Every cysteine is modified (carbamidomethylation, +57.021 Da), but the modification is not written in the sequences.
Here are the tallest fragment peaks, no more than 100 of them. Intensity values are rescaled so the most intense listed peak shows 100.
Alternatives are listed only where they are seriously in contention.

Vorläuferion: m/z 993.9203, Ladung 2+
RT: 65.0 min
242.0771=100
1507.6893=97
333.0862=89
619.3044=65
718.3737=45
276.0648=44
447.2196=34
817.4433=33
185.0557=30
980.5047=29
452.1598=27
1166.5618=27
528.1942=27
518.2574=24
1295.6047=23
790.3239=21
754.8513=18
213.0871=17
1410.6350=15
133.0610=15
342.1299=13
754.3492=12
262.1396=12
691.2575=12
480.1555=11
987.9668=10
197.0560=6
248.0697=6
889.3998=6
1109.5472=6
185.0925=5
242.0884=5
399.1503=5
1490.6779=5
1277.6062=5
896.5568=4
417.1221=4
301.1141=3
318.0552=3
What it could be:
  DCGFPDEGEYVVTAGQDK | 0.99
Calculated monoisotopic mass: 1985.8313 Da | Precursor error: -2.6 ppm | Intensity explained: 77% | Cleavages seen: 14 of 17 | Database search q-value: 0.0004 | Protein: Titin (Ttn, A2ASS6) | Position in protein: 14583-14600 | Taxon: Mus musculus | Precursor neutral mass: 1985.826 Da | Order taken from the database: D1-C2, G15-Q16, D17-K18
Peak labels:
  185.0925 int(PD-CO)
  213.0871 int(PD)
  248.0697 a2
  262.1396 y2
  276.0648 b2
  301.1141 int(GQD)
  333.0862 b3
  342.1299 int(PDE)
  399.1503 int(PDEG)
  447.2196 y4
  452.1598 a4
  480.1555 b4
  518.2574 y5
  528.1942 int(PDEGE)
  619.3044 y6
  691.2575 int(PDEGEY)
  718.3737 y7
  754.3492 y14 2+
  754.8513 y14 2+ isotope
  817.4433 y8
  980.5047 y9
  1109.5472 y10
  1166.5618 y11
  1277.6062 y12-H2O
  1295.6047 y12
  1410.6350 y13
  1507.6893 y14

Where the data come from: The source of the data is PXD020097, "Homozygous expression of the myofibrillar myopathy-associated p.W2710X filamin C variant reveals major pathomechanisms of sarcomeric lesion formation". This sample is of Mus musculus origin. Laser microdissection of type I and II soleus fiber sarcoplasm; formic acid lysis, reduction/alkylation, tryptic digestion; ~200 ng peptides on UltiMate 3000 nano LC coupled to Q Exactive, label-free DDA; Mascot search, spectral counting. The sample: material: soleus muscle fiber sarcoplasm, laser-microdissected; extract: tryptic digest. The protease here was trypsin. The instrument was Q Exactive.